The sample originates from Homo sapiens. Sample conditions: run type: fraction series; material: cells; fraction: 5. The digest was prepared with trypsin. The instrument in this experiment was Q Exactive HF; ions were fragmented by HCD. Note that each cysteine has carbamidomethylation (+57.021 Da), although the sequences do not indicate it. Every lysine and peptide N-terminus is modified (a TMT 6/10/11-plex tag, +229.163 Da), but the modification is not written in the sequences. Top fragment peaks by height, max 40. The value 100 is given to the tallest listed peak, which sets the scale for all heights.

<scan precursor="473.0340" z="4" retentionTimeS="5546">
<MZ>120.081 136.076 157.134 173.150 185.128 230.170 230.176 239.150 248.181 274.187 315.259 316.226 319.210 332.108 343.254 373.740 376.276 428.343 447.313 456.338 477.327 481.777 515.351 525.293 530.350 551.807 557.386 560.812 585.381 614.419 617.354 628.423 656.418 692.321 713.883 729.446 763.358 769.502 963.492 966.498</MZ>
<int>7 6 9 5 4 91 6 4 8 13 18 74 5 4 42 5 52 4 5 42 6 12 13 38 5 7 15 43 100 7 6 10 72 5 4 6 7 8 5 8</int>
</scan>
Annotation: 376.276 = y1; 316.226 = y3(2+); 373.740 = y4(2+); 481.777 = y6(2+); 525.293 = y7(2+); 560.812 = y8(2+); 617.354 = y9(2+); 343.254 = b1; 456.338 = b2; 585.381 = b3; 656.418 = b4; 769.502 = b5; 515.351 = y2-17; 614.419 = y3-17; 729.446 = y4-17; 551.807 = y8-18(2+); 315.259 = a1; 428.343 = a2; 557.386 = a3; 628.423 = a4; 157.134 = internal AL-28; 185.128 = internal AL; 332.108 = internal SED; 230.170 = tag ion
First choice: ILEALASSEDVRK, probability 99%
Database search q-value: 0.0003; Source protein: Leucyl-cystinyl aminopeptidase (LNPEP, Q9UIQ6); Organism: Homo sapiens; Precursor neutral mass: 1888.107 Da